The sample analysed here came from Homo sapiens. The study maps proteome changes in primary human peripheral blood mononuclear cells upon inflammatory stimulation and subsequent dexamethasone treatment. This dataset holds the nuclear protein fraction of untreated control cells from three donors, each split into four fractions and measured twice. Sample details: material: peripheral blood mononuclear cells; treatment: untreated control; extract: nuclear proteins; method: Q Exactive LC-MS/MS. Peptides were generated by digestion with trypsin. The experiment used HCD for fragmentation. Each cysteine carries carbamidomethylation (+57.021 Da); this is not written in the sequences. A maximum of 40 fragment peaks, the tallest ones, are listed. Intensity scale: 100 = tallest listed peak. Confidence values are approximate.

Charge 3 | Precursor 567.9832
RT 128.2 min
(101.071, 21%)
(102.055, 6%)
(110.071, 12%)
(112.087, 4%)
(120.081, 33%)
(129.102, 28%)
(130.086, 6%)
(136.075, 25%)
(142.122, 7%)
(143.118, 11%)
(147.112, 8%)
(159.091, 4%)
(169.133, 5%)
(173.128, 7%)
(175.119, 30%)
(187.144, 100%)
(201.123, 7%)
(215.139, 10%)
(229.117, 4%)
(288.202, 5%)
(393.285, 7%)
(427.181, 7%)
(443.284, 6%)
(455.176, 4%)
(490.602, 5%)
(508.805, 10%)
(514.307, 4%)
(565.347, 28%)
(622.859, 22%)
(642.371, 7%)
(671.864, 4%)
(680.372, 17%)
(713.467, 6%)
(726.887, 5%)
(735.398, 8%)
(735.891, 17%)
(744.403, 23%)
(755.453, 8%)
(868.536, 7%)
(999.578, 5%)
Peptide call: TIQN[Deamidated]DIMLLQLSRR, probability 98%
Formula: C72H128N22O23S | Theoretical neutral mass: 1700.9243 Da | Error: +2.0 ppm | Matched intensity: 66% | Bonds covered: 7 of 13 | Source protein: Cathepsin G (CTSG, P08311) | Organism: Homo sapiens | Neutral mass: 1700.928 Da
Fragment matches:
mz,ion
101.071,imm. Q
112.087,imm. R-NH3
173.128,int. LS-CO
175.119,y1
187.144,a2
201.123,int. LS
215.139,b2
229.117,int. DI
443.284,y7++
508.805,y8++
514.307,y4-NH3
565.347,y9++
622.859,y10++
642.371,y5-NH3
671.864,y11-NH3++
680.372,y11++
735.398,y12-H2O++
735.891,y12-NH3++
744.403,y12++
755.453,y6-NH3
868.536,y7-NH3
999.578,y8-NH3